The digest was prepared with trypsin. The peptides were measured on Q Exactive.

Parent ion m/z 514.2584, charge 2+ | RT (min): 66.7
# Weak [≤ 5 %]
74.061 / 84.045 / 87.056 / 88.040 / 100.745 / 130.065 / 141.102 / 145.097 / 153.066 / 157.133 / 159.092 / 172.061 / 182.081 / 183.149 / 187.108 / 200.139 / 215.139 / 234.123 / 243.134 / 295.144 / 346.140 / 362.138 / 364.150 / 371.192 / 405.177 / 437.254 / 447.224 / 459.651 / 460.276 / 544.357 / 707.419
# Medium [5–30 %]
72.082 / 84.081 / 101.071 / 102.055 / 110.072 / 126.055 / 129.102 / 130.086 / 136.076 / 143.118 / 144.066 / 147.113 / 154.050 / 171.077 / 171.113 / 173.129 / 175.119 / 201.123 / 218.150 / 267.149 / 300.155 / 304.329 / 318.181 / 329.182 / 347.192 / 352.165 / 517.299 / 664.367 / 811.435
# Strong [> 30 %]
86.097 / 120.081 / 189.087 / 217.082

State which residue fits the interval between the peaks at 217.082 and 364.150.
The gap is 147.068, which matches phenylalanine (F), residue mass 147.068.

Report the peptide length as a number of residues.
It has 9 residues.

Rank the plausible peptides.
SEFFGIEAK, probability 0.99

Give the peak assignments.
147.113 (y1+); 218.150 (y2+); 347.192 (y3+); 460.276 (y4+); 517.299 (y5+); 664.367 (y6+); 811.435 (y7+); 217.082 (b2+); 364.150 (b3+); 129.102 (y1-H2O+); 130.086 (y1-NH3+); 200.139 (y2-H2O+); 201.123 (y2-NH3+); 329.182 (y3-H2O+); 346.140 (b3-H2O+); 189.087 (a2+); 143.118 (int(GI-CO)); 171.113 (int(GI)); 215.139 (int(IE-CO)); 243.134 (int(IE)); 267.149 (int(FF-CO)); 295.144 (int(FF)); 300.155 (int(GIE)); 318.181 (int(FGI)); 352.165 (int(FFG)); 371.192 (int(GIEA)); 447.224 (int(FGIE)); 84.045 (imm(E-H2O)); 84.081 (imm(K-NH3)); 86.097 (imm(L/I)); 102.055 (imm(E)); 120.081 (imm(F))

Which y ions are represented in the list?
y1, y2, y3, y4, y5, y6 and y7.